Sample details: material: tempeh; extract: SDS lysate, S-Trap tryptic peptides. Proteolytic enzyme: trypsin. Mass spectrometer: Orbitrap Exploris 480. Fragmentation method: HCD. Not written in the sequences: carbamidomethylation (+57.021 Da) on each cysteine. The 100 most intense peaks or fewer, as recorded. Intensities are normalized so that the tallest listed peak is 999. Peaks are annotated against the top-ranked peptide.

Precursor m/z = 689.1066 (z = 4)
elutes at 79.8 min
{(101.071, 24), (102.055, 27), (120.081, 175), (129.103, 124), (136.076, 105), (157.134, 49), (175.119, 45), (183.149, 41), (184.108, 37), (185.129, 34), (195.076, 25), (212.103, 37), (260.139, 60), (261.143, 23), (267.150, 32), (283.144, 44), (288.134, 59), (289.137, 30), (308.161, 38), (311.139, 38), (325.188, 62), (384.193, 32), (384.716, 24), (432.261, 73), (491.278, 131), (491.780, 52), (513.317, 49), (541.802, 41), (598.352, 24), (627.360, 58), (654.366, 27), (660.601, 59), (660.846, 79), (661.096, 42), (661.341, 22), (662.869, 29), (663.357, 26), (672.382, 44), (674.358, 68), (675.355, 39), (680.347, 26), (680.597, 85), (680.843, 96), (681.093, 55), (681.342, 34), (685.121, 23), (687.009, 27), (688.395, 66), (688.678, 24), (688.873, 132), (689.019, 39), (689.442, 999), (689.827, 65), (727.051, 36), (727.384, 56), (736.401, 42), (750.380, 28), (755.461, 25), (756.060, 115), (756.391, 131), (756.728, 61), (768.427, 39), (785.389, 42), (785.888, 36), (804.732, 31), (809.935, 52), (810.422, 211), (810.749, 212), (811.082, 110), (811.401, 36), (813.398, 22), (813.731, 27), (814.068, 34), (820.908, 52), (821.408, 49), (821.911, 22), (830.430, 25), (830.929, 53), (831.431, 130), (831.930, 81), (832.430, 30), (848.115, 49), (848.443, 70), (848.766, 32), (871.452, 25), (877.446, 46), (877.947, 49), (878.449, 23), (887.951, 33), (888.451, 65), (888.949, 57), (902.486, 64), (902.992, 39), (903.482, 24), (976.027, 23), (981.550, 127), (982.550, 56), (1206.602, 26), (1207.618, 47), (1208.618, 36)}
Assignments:
m/z 101.071: immonium Q
m/z 102.055: immonium E
m/z 120.081: immonium F
m/z 136.076: immonium Y
m/z 175.119: y1
m/z 184.108: a2
m/z 195.076: b2-NH3
m/z 212.103: b2
m/z 308.161: b3-NH3
m/z 325.188: b3
m/z 491.278: y8(2+)
m/z 491.780: y8(2+) M+1
m/z 513.317: y4
m/z 541.802: y9(2+)
m/z 598.352: y10(2+)
m/z 627.360: y5
m/z 660.601: y22(4+)
m/z 660.846: y22(4+) M+1
m/z 661.096: y22(4+) M+2
m/z 661.341: y22(4+) M+3
m/z 662.869: y11(2+)
m/z 727.051: y18(3+)
m/z 727.384: y18(3+) M+1
m/z 736.401: y12(2+)
m/z 755.461: y6
m/z 756.060: y19(3+)
m/z 756.391: y19(3+) M+1
m/z 756.728: y19(3+) M+2
m/z 809.935: y13(2+)
m/z 810.422: y20(3+)
m/z 848.115: y21(3+)
m/z 848.443: y21(3+) M+1
m/z 902.486: y15(2+)
m/z 902.992: y15(2+) M+1
m/z 976.027: y16(2+)
m/z 981.550: y8
m/z 982.550: y8 M+1
m/z 1206.602: y20-NH3(2+)
Ranking:
1. NPIYSNNFGKFFEITPEKNPQLR | 99%
Modified residues: none | Monoisotopic mass: 2752.3973 Da | Matched intensity: 37% | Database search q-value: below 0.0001 | Residues whose order the peaks leave open: G9-K10, P16-E17, P20-L22